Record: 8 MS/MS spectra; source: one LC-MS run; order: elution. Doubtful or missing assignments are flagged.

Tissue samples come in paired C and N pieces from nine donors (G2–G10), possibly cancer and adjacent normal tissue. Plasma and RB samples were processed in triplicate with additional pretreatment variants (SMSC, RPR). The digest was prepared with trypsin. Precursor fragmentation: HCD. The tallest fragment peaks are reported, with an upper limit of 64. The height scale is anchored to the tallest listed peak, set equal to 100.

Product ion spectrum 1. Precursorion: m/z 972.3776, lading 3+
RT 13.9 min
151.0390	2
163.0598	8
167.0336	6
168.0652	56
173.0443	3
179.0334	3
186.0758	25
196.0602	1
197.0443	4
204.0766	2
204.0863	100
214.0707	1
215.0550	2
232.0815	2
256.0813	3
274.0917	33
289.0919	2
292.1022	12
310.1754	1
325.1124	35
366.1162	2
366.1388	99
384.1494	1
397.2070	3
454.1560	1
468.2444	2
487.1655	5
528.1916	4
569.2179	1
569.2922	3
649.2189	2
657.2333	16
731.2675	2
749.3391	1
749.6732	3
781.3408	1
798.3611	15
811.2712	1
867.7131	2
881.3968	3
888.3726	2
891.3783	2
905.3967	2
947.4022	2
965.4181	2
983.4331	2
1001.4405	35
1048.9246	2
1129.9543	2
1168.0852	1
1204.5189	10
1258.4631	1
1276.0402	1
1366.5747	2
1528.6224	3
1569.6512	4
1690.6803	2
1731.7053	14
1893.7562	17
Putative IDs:
  N[+2116.7564]DTASYK, good
Mass error: -0.3 ppm
Labelled peaks:
- 168.07: HexNAc-2H2O
- 186.08: HexNAc-H2O
- 204.09: HexNAc
- 274.09: NeuAc-H2O
- 292.10: NeuAc
- 310.18: y2
- 366.14: HexHexNAc
- 384.15: b4-H2O
- 397.21: y3
- 468.24: y4
- 528.19: Hex2HexNAc
- 569.29: y5
- 657.23: HexHexNAcNeuAc
- 798.36: Y0
- 1001.44: Y1
- 1204.52: Y2
- 1366.57: Y3
- 1528.62: Y4
- 1690.68: Y5

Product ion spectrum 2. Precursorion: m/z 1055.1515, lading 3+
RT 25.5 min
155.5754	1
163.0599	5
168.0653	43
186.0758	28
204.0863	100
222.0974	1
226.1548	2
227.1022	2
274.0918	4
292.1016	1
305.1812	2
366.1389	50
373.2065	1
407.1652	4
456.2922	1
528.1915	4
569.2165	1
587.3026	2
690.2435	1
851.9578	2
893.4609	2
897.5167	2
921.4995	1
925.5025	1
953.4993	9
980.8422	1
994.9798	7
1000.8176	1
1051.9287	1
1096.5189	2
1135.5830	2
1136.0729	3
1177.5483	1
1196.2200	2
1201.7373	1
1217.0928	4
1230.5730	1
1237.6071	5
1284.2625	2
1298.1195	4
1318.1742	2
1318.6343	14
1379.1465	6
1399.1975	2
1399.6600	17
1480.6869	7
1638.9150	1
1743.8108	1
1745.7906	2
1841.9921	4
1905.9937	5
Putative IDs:
  VTVRPGESVM[+15.9949]VNISAK plus an N-glycan near 1461 Da; its composition is open, good
Labelled peaks:
- 168.07: HexNAc-2H2O
- 186.08: HexNAc-H2O
- 204.09: HexNAc
- 305.18: y3
- 366.14: HexHexNAc
- 456.29: b4
- 528.19: Hex2HexNAc
- 851.96: Y0^2
- 897.52: a9
- 925.50: b9
- 953.50: Y1^2
- 1136.07: Y3^2
- 1217.09: Y4^2
- 1298.12: Y5^2
- 1905.99: Y1

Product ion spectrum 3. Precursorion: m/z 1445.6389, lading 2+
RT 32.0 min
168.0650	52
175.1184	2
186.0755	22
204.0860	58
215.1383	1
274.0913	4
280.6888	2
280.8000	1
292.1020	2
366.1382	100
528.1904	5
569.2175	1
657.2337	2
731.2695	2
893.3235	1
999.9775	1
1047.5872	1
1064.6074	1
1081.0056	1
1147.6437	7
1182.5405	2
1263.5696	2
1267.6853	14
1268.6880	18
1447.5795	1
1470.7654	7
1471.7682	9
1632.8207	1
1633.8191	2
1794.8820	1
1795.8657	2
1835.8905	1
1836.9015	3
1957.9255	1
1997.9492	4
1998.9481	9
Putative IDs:
  TLTLFNVTR plus an N-glycan near 1826 Da; its composition is open, good
Labelled peaks:
- 168.07: HexNAc-2H2O
- 175.12: y1
- 186.08: HexNAc-H2O
- 204.09: HexNAc
- 215.14: b2
- 366.14: HexHexNAc
- 528.19: Hex2HexNAc
- 1064.61: Y0
- 1267.69: Y1
- 1268.69: Y1 isotope
- 1470.77: Y2
- 1471.77: Y2 isotope
- 1632.82: Y3
- 1633.82: Y3 isotope
- 1794.88: Y4

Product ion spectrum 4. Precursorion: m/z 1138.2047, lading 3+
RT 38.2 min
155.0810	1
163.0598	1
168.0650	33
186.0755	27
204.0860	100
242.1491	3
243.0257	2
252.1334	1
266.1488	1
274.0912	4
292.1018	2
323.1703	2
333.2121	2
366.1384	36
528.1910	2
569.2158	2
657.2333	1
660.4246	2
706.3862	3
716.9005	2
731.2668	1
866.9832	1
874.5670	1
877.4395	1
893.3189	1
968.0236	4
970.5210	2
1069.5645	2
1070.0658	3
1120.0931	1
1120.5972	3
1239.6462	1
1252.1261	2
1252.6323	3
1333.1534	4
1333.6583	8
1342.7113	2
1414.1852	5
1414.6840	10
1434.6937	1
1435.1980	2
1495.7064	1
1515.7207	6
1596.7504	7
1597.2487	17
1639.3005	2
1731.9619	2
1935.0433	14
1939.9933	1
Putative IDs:
  LQLSNGNMTLTLLSVK, glycosylated (about 1679 Da of glycan, composition uncertain), taking the precursor as the M+2 isotope peak, good
Labelled peaks:
- 168.07: HexNAc-2H2O
- 186.08: HexNAc-H2O
- 204.09: HexNAc
- 242.15: b2
- 274.09: NeuAc-H2O
- 292.10: NeuAc
- 333.21: y3
- 366.14: HexHexNAc
- 528.19: Hex2HexNAc
- 657.23: HexHexNAcNeuAc
- 660.42: y6
- 874.57: y8
- 968.02: Y1^2
- 1069.56: Y2^2
- 1070.07: Y2^2 isotope
- 1731.96: Y0
- 1935.04: Y1

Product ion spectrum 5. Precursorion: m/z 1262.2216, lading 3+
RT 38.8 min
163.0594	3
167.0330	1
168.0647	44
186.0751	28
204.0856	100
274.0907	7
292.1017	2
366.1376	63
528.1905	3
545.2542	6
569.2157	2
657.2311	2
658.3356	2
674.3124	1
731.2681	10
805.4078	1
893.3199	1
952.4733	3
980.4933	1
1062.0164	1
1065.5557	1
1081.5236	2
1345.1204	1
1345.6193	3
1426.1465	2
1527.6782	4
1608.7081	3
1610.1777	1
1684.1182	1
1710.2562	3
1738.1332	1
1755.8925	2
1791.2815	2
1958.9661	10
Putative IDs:
  YLGNATAIFFLPDEGK carrying about 2029 Da of N-glycan of unsettled composition, good
Labelled peaks:
- 168.06: HexNAc-2H2O
- 186.08: HexNAc-H2O
- 204.09: HexNAc
- 366.14: HexHexNAc
- 528.19: Hex2HexNAc
- 545.25: y5
- 658.34: y6
- 674.31: b7-NH3
- 805.41: y7
- 952.47: y8
- 1065.56: y9
- 1081.52: b10-NH3
- 1755.89: Y0
- 1958.97: Y1

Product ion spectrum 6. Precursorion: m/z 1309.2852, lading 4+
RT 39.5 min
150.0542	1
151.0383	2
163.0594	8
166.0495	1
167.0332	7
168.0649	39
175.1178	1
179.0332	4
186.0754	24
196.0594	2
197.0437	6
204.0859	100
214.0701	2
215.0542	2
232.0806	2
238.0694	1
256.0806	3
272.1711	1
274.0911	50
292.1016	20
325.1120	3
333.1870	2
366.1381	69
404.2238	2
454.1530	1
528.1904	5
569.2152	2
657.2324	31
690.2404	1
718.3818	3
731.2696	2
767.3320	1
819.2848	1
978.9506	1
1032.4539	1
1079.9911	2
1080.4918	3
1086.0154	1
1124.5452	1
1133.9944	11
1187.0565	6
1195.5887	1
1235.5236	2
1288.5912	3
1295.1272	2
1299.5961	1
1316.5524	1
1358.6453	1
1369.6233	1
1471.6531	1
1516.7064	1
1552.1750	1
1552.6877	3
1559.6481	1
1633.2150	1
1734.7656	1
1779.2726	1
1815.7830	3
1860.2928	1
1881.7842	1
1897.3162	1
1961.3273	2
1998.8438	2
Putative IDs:
  ITPNNN[+3064.0794]GTYAC[+57.0215]FVSNLATGR, good
Mass error: +0.9 ppm
Labelled peaks:
- 168.06: HexNAc-2H2O
- 175.12: y1
- 186.08: HexNAc-H2O
- 204.09: HexNAc
- 274.09: NeuAc-H2O
- 292.10: NeuAc
- 333.19: y3
- 366.14: HexHexNAc
- 404.22: y4
- 528.19: Hex2HexNAc
- 657.23: HexHexNAcNeuAc
- 718.38: y7
- 1124.55: y10
- 1187.06: Y1^2
- 1195.59: y11
- 1288.59: Y2^2
- 1358.65: y12
- 1369.62: Y3^2
- 1516.71: y14

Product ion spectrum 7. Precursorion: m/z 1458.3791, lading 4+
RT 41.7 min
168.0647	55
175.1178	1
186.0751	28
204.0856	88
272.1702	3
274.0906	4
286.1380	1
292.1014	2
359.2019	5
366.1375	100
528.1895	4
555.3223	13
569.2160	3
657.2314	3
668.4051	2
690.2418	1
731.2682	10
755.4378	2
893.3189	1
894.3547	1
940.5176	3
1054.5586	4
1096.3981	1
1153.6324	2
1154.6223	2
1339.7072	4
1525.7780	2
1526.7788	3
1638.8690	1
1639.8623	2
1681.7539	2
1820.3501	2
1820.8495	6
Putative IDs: unidentified

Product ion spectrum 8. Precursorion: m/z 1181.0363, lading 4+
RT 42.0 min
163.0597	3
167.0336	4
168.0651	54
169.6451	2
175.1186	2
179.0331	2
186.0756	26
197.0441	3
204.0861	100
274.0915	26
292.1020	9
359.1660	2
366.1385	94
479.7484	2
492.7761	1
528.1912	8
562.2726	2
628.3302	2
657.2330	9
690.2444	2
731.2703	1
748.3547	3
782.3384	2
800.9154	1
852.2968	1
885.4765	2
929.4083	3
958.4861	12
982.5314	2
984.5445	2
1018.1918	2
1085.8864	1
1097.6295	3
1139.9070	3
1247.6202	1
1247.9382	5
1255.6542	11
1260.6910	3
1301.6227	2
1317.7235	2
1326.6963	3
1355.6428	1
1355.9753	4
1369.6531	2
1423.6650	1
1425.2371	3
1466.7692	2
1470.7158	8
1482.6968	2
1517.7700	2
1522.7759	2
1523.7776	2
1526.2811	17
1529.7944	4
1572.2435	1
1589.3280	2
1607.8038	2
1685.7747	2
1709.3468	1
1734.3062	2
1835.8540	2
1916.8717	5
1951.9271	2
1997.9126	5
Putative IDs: not identified